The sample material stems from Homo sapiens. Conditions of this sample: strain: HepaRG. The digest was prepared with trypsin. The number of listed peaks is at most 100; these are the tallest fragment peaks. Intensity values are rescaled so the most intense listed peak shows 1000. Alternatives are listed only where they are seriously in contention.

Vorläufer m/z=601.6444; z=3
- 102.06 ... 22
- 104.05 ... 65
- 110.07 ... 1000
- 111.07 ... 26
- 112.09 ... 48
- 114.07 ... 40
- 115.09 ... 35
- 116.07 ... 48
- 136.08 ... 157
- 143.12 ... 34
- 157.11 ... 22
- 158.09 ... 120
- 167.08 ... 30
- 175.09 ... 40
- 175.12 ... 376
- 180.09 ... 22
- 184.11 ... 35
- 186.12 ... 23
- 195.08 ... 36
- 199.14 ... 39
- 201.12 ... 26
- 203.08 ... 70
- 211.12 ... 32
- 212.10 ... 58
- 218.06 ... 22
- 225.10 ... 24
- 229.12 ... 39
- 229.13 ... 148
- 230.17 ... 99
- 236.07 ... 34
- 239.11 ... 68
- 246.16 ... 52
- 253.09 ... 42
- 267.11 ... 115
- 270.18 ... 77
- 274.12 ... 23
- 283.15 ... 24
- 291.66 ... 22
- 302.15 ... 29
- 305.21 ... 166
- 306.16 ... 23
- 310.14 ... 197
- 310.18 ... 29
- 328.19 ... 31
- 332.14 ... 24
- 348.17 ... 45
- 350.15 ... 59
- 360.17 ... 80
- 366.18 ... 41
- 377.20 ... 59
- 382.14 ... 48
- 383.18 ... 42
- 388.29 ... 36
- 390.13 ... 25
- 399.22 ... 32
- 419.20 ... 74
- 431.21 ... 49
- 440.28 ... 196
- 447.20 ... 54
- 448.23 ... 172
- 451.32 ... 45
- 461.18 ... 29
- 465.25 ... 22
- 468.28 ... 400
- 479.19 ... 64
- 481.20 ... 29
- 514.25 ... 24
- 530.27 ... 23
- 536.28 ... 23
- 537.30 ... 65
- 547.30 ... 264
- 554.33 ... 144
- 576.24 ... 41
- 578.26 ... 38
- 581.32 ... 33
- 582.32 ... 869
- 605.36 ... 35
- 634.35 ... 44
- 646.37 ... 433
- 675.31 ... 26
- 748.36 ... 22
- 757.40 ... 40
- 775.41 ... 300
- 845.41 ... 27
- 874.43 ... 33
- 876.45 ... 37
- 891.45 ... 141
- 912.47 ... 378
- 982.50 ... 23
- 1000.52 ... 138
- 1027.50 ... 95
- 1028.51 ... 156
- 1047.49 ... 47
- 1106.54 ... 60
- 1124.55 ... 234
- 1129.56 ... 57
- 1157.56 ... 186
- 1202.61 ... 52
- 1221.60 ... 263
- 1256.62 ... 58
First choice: (+304.21)-YNPPDHEVVAMAR
Certainty: 0.99
Modifications: a TMTpro tag on the N-terminus | Calculated monoisotopic mass: 1801.9106 Da | Backbone bonds with an ion: 12 of 12
Annotated peaks: Imm-E 102.06; Imm-M 104.05; Imm-H 110.07; Imm-H M+1 111.07; Imm-R-NH3 112.09; Imm-Y 136.08; y1-H2O 157.11; y1-NH3 158.09; internal-AM-CO 175.09; y1 175.12; internal-NP-CO 184.11; internal-VV 199.14; internal-EV-CO 201.12; internal-AM 203.08; internal-NP 212.10; internal-DH-CO 225.10; internal-EV 229.12; y2-NH3 229.13; internal-HE-CO 239.11; y2 246.16; internal-DH 253.09; internal-HE 267.11; internal-VVA 270.18; internal-AMA 274.12; internal-VAM 302.15; cleaved tag 305.21; internal-PPD 310.14; internal-EVV-H2O 310.18; internal-EVV 328.19; internal-HEV-H2O 348.17; internal-PDH 350.15; y3-NH3 360.17; internal-HEV 366.18; y3 377.20; internal-DHE 382.14; internal-EVVA 399.22; y4-NH3 431.21; a1 440.28; internal-PPDH 447.20; y4 448.23; internal-HEVV 465.25; b1 468.28; internal-PDHE 479.19; internal-DHEV 481.20; y9(2+) 514.25; y5-NH3 530.27; y5 547.30; a2 554.33; internal-PPDHE 576.24; internal-PDHEV 578.26; b2 582.32; y6 646.37; internal-PPDHEV 675.31; y7-H2O 757.40; y7 775.41; b5-NH3 874.43; b5 891.45; y8 912.47; a6 1000.52; y9 1027.50; b6 1028.51; y10-H2O 1106.54; y10 1124.55; a7 1129.56; b7 1157.56; y11 1221.60; b8 1256.62